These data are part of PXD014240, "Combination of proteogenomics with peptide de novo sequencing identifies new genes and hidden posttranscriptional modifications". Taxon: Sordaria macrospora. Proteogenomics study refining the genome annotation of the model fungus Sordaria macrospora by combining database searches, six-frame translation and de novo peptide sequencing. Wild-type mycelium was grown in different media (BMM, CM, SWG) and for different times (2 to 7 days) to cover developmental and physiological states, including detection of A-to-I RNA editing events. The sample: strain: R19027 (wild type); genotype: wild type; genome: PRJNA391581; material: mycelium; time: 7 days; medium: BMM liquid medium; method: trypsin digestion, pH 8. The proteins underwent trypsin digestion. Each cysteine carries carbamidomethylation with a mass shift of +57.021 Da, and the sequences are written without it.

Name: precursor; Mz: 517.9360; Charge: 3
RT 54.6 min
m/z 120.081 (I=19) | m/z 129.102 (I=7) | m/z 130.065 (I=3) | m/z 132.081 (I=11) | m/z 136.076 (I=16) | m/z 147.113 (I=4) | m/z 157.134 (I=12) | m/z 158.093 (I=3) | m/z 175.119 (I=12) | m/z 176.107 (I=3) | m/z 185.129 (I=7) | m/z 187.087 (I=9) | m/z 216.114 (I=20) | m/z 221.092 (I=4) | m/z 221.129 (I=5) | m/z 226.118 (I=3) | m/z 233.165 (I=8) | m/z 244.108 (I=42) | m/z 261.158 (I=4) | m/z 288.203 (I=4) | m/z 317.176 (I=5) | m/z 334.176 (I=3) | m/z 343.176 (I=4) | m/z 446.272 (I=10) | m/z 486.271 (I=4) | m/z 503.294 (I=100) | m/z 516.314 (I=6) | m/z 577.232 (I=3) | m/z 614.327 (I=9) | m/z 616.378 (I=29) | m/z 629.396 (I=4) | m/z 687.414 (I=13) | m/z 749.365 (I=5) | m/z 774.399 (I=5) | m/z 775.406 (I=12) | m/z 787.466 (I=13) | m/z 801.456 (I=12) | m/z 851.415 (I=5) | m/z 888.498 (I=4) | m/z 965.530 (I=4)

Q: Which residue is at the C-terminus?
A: Arginine, i.e. R.

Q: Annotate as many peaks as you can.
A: y1 +R (175.119), y2 +I (288.203), y4 +GT (446.272), y5 +G (503.294), y6 +I (616.378), y7 +A (687.414), y8 +N (801.456), b2 +GW (244.108), b3 +V (343.176), y1-NH3 (158.093), y5-NH3 (486.271), a2 (216.114), internal AI-CO (157.134), internal AI (185.129), imm Y (136.076)

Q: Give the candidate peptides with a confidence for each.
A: GWVSGTYNAIGGTIR (prob. 99%)